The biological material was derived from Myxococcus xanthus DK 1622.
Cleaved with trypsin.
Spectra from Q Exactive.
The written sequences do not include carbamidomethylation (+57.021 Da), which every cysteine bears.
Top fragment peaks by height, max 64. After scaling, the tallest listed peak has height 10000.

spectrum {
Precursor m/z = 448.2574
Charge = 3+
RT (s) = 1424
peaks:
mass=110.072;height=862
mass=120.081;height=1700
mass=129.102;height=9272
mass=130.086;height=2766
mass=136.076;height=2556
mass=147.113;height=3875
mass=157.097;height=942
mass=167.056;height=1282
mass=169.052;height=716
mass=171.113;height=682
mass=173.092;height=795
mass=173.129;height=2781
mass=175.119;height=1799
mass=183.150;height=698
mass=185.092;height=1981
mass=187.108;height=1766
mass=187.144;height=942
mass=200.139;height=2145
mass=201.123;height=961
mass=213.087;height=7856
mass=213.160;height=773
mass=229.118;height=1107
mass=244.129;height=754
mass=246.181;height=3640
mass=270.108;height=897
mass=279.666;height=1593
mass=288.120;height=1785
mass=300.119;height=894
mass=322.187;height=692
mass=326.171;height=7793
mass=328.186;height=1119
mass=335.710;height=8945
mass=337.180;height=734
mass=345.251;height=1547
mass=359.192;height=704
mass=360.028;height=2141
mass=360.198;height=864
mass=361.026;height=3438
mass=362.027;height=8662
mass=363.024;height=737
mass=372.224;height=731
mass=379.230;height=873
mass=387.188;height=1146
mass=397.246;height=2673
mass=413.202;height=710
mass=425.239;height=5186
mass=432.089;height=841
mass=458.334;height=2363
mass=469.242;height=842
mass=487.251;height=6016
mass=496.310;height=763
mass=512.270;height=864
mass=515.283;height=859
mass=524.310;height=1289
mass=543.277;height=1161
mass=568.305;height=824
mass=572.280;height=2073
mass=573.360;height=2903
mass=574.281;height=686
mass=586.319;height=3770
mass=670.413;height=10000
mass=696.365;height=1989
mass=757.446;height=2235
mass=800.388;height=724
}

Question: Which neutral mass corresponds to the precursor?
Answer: Subtract 1.00728 from the m/z and multiply the result by 3: 1341.750 Da.

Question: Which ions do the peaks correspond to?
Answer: [(129.102, "y1-H2O"), (130.086, "y1-NH3"), (147.113, "y1"), (173.129, "y3^2"), (200.139, "b2"), (244.129, "b5^2"), (246.181, "y2"), (270.108, "internal ATD-H2O"), (288.120, "internal ATD"), (300.119, "internal SPD"), (326.171, "internal PDL"), (328.186, "internal DLV"), (335.710, "y6^2"), (337.180, "b7^2"), (345.251, "y3"), (372.224, "b4"), (379.230, "y7^2"), (387.188, "internal ATDV"), (413.202, "internal SPDL"), (425.239, "internal PDLV"), (458.334, "y4"), (469.242, "b5-H2O"), (487.251, "b5"), (524.310, "internal PDLVV"), (568.305, "b6-H2O"), (573.360, "y5"), (586.319, "b6"), (670.413, "y6"), (757.446, "y7")]

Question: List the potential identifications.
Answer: AKATDVSPDLVVK, probability 0.99